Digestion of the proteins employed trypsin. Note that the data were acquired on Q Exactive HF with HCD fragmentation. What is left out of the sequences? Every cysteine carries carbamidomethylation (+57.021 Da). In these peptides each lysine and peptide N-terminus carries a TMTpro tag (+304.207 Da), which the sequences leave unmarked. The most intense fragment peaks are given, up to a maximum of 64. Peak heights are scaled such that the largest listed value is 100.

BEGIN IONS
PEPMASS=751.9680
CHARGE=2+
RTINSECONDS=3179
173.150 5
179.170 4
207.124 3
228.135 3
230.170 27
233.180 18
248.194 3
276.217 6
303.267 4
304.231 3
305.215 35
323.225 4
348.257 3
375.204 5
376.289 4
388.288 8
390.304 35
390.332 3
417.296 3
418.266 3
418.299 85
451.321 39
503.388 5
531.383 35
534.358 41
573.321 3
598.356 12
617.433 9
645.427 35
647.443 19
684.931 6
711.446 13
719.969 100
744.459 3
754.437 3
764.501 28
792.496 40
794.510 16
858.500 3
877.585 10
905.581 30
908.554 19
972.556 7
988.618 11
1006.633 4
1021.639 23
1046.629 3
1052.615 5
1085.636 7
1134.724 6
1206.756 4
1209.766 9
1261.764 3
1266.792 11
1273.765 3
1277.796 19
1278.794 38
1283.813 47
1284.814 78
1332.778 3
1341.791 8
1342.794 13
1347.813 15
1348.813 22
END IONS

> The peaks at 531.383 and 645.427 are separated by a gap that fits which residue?
Gap: 114.044 | Match: asparagine (N) | Residue mass: 114.043

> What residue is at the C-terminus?
The residue is lysine (K).

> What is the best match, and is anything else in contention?
LLNFLM(ox)K
Assignment confidence: very high, 99%
Not ruled out: none

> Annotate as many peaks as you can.
451.321 y1, 598.356 y2, 711.446 y3, 972.556 y5, 1085.636 y6, 418.299 b1, 531.383 b2, 645.427 b3, 792.496 b4, 905.581 b5, 1052.615 b6, 534.358 y2-CH4SO, 647.443 y3-CH4SO, 794.510 y4-CH4SO, 908.554 y5-CH4SO, 1021.639 y6-CH4SO, 988.618 b6-CH4SO, 390.304 a1, 503.388 a2, 617.433 a3, 764.501 a4, 877.585 a5, 719.969 parent-CH4SO++, 375.204 int. LNF, 305.215 cleaved tag

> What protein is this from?
DNA-dependent protein kinase catalytic subunit (PRKDC, P78527), residues 2215 to 2221.